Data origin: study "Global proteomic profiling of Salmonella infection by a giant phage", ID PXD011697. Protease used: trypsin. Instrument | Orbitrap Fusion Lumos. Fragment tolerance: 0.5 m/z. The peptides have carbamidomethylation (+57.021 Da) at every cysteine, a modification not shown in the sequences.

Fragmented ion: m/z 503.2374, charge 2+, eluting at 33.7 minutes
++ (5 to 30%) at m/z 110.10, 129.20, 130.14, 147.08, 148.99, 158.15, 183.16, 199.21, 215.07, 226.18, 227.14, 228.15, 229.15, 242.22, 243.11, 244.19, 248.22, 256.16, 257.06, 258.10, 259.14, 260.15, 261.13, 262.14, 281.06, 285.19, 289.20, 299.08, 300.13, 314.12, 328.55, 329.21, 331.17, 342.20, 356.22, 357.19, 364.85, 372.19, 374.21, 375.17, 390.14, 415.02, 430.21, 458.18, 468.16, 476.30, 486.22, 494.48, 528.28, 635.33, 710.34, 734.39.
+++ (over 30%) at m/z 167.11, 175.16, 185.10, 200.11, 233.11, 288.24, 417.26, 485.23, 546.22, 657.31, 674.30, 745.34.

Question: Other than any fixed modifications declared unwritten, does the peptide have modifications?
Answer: Modifications to report: none.

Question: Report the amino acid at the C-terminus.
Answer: R (arginine).

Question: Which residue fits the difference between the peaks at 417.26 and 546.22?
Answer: The residue mass of glutamate (E) is 129.04, which matches the gap of 128.96.

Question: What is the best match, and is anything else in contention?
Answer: EMAQEELR - secure, 99%

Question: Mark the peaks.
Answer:
m/z 175.16: y1
m/z 233.11: a2
m/z 243.11: b2-H2O
m/z 261.13: b2
m/z 288.24: y2
m/z 314.12: b3-H2O
m/z 417.26: y3
m/z 494.48: p-H2O²⁺
m/z 528.28: y4-H2O
m/z 546.22: y4
m/z 674.30: y5
m/z 745.34: y6

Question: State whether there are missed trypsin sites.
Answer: No site was missed.